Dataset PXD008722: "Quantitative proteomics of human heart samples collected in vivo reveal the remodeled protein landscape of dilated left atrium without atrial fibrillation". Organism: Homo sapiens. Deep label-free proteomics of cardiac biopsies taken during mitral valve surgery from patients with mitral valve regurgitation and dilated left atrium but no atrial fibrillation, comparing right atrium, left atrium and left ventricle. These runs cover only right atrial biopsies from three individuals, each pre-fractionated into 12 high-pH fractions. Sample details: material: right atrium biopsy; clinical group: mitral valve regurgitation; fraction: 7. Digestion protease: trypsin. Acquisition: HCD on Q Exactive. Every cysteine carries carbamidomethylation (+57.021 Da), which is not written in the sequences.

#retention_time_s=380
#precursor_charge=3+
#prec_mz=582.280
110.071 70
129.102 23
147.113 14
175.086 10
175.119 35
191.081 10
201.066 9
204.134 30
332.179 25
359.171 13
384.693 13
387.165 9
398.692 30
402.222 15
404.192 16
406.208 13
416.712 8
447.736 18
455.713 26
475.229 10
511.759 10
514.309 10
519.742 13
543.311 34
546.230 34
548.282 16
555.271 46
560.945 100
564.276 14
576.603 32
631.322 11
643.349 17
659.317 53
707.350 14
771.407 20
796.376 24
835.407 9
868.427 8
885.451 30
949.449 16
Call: RMEELHNQEM(ox)QKR
Certainty: secure, 99%
Modified residues: oxidation on M10
Matched intensity: 61%
Bond coverage: 6 of 12
Protein match: Splicing factor, proline- and glutamine-rich (SFPQ, P23246)
Identified fragments: {"y1": 175.119, "y5": 707.350, "y6": 835.407, "y7": 949.449, "y7^2": 475.229, "b4": 546.230, "b5": 659.317, "b6": 796.376, "b6^2": 398.692, "b7^2": 455.713, "b8^2": 519.742, "y4-CH4SO": 514.309, "y5-CH4SO": 643.349, "y6-CH4SO": 771.407, "y7-CH4SO": 885.451, "a5": 631.322, "precursor-CH4SO^3": 560.945, "precursor-NH3^3": 576.603, "imm. H": 110.071}